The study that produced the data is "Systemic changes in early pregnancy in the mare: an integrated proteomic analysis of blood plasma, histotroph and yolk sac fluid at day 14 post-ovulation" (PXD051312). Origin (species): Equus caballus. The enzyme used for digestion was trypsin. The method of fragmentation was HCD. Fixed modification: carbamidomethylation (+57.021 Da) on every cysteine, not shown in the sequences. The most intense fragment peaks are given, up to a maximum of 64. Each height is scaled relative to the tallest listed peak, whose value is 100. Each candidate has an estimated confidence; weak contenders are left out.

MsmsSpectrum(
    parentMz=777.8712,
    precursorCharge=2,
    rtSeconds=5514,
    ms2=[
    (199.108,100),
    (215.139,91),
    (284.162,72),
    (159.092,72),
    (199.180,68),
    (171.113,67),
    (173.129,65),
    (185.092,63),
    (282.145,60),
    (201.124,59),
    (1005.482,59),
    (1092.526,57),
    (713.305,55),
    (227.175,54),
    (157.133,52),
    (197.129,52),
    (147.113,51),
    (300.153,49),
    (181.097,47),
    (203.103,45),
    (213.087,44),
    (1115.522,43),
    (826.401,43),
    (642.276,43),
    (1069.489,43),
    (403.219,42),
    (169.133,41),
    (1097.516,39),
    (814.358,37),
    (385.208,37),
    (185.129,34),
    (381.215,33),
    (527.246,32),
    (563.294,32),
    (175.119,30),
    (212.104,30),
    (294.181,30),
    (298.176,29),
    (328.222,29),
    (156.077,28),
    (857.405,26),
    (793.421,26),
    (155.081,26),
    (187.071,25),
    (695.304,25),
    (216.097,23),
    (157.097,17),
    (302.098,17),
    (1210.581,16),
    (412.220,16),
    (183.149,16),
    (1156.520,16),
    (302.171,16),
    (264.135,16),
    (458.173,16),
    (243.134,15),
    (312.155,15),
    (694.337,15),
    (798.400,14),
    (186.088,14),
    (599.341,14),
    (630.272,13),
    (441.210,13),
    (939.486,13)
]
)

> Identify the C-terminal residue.
Lysine, written K.

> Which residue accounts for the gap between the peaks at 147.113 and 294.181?
The spacing of 147.068 matches phenylalanine (F), whose residue mass is 147.068.

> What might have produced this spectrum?
TPTVSPDVMWM(ox)FK - 85% / TPTVSPDVM(ox)WMFK - 15%
Too few site-determining ions to place the modification firmly.

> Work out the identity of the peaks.
147.11 = y1, 294.18 = y2, 857.41 = y6, 1069.49 = y8, 1156.52 = y9, 199.11 = b2, 300.15 = b3, 563.29 = y4-CH4SO, 694.34 = y5-CH4SO, 1005.48 = y8-CH4SO, 181.10 = b2-H2O, 282.15 = b3-H2O, 381.22 = b4-H2O, 171.11 = a2, 284.16 = VSP internal, 298.18 = PTV internal, 312.16 = PDV internal, 385.21 = PTVS internal, 159.09 = Imm-W